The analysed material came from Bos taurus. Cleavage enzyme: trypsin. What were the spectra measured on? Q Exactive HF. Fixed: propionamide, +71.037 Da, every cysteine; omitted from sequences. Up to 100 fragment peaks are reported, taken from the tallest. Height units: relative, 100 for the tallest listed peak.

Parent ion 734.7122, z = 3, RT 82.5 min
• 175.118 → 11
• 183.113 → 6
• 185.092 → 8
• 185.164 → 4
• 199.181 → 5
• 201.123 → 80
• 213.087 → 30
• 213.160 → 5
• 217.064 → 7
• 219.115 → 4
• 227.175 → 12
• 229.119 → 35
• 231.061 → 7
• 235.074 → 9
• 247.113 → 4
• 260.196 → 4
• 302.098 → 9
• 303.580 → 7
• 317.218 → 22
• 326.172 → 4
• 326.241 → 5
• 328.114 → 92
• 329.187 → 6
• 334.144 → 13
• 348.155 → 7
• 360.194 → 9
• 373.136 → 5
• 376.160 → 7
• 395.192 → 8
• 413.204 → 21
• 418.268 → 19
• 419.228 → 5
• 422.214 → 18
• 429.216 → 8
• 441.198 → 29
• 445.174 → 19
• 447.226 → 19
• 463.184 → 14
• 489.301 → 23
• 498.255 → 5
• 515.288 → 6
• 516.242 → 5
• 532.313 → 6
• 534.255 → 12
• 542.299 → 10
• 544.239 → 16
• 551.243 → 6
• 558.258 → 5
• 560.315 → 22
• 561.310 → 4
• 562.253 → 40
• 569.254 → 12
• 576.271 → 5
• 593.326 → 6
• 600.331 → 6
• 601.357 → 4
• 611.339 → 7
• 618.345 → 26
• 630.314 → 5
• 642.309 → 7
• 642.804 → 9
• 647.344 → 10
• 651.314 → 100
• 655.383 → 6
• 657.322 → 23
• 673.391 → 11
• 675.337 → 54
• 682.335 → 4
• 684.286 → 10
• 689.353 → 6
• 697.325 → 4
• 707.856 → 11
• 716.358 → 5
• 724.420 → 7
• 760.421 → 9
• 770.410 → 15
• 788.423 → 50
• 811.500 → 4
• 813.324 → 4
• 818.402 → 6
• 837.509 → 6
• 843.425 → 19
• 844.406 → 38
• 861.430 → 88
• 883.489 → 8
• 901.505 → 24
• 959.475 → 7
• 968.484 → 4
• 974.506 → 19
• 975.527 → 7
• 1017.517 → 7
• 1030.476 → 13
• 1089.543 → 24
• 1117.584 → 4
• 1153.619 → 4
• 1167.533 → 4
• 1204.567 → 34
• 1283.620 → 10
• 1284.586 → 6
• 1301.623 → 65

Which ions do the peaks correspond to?
651.31 [y12++], 328.11 [internal PDD], 861.43 [y8], 201.12 [a2], 1301.62 [y12], 675.34 [b6], 788.42 [b7], 562.25 [b5], 844.41 [y8-NH3], 229.12 [b2], 1204.57 [y11], 213.09 [internal PD], 441.20 [internal LPDD], 618.35 [y6], 1089.54 [y10], 901.51 [b8], 489.30 [y5], 657.32 [b6-H2O], 317.22 [y3], 418.27 [y4], 974.51 [y9], 447.23 [internal LSM(ox)V], 445.17 [b4-H2O], 843.43 [y8-H2O], 422.21 [y8-H2O++], 544.24 [b5-H2O], 770.41 [b7-H2O], 463.18 [b4], 334.14 [internal SM(ox)V], 569.25 [internal PDDIQ], 534.26 [a5], 227.18 [internal IL], 707.86 [y13++], 684.29 [internal PDDIQD], 647.34 [a6], 1283.62 [y12-H2O], 235.07 [internal SM(ox)], 360.19 [internal M(ox)VI], 642.80 [y12-NH3++], 760.42 [a7], 185.09 [internal PD-CO], 883.49 [b8-H2O], 611.34 [b6-CH4SO], 231.06 [internal DD], 348.16 [internal LSM(ox)], 217.06 [internal SM(ox)-H2O], 724.42 [b7-CH4SO], 642.31 [y12-H2O++], 837.51 [b8-CH4SO], 600.33 [y6-H2O], 1284.59 [y12-NH3], 199.18 [internal IL-CO], 213.16 [internal VI], 498.26 [b5-CH4SO], 373.14 [internal QDE], 326.24 [internal VIL], 247.11 [internal M(ox)V], 219.12 [internal M(ox)V-CO], 260.20 [y2], 185.16 [internal VI-CO], 326.17 [internal LPD]

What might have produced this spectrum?
DLSM(ox)VILLPDDIQDEATGLK
Estimated confidence: 99%
Lower-ranked matches: nothing close

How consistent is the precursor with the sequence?
Referenced to the computed m/z of 734.7118, the error is +0.5 ppm.

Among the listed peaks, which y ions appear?
y2, y3, y4, y5, y6, y8, y9, y10, y11, y12 and y13.

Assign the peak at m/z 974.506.
That's y9 at m/z 974.506, in other words the last 9 residues (IQDEATGLK), charge 1+.

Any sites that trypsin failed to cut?
Zero.